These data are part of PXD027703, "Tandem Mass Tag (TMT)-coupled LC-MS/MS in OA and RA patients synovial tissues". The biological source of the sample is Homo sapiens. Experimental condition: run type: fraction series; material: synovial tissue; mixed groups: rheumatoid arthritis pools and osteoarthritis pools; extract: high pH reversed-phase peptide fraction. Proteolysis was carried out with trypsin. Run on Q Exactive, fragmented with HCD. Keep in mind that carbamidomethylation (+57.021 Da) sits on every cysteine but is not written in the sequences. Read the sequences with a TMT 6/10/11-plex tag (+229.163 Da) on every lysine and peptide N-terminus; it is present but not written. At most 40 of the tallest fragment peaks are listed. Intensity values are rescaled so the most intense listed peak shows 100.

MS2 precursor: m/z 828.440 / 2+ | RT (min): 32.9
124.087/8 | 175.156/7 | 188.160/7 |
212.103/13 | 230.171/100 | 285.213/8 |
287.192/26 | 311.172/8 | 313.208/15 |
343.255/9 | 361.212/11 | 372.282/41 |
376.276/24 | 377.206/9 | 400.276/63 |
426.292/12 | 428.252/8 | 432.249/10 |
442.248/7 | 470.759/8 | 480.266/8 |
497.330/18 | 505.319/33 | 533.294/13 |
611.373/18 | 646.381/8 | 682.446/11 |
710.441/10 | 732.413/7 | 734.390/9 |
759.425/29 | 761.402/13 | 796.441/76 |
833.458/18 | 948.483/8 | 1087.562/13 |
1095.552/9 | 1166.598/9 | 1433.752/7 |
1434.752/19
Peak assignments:
| m/z | ion |
|---|---|
| 376.276 | y1 +K |
| 505.319 | y2 +E |
| 734.390 | y4 +ND |
| 833.458 | y5 +V |
| 948.483 | y6 +D |
| 1095.552 | y7 +F |
| 1166.598 | y8 +A |
| 377.206 | b1 +M[Oxidation] |
| 426.292 | b2-CH4SO |
| 497.330 | b3-CH4SO |
| 759.425 | b5-CH4SO |
| 1087.562 | b8-CH4SO |
| 796.441 | precursor-CH4SO++ |
| 230.171 | intact tag |
Peptide: M[Oxidation]LAFDVNDEK
Estimated probability: 99%
Formula: C67[13C]8H120N14[15N]2O23S; Theoretical neutral mass: 1654.8642 Da; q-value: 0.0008; Protein: Alpha-1-acid glycoprotein 1 (ORM1, P02763); Protein's organism: Homo sapiens; Observed mass: 1654.865 Da; Termini: one end was not made by the enzyme; Order not shown by the fragments: N7-D8